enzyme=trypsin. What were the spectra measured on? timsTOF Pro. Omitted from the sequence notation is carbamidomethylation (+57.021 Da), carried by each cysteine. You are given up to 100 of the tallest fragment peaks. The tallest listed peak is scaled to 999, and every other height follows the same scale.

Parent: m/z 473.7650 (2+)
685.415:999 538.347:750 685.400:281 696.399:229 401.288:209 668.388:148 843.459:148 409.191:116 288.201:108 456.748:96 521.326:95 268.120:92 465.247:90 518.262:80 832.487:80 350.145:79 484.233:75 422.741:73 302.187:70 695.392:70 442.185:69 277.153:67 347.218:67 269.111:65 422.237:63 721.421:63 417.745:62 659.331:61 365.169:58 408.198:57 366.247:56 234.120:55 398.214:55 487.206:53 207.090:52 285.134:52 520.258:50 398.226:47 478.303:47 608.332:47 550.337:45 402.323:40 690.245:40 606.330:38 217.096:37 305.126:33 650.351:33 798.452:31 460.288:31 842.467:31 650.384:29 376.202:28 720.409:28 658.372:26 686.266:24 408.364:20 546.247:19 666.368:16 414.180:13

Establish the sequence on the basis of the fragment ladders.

The 2+ precursor at m/z 473.7650 corresponds to a neutral mass of 945.515 Da.

y-ion ladder, read starting at the C-terminus, from H2O plus a proton (19.018):
y2 288.201: +269.183 = perhaps L/I + R (order unknown)
y3 401.288: +113.087 = L/I
y4 538.347: +137.059 = H
y5 685.415: +147.068 = F
y6 832.487: +147.072 = F
Between the last y ion and the whole peptide (MH+): 114.04 = N

Reading the b ions from the N-terminus, with a proton (1.007) as the start:
b ion 409.191: +408.184 = a gap, left open
b ion 546.247: +137.056 = H
b ion 659.331: +113.084 = L/I
(MH+ - H2O) less the final b ion: 269.18 = perhaps L/I + R (order unknown)

Together the steps give NFFHL[gap 269.183], with each open stretch written as its mass. L stands for leucine or isoleucine, which have the same mass.

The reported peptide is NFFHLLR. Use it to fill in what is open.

Gap 269.183 -> LR (269.185)
Whole peptide: calculated 945.518 Da, measured 945.515.

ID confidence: secure, 98%
Fragment ions: 285.134 internal FH, 288.201 y2, 401.288 y3, 409.191 b3, 521.326 y4-NH3, 538.347 y4, 546.247 b4, 659.331 b5, 668.388 y5-NH3, 685.415 y5, 832.487 y6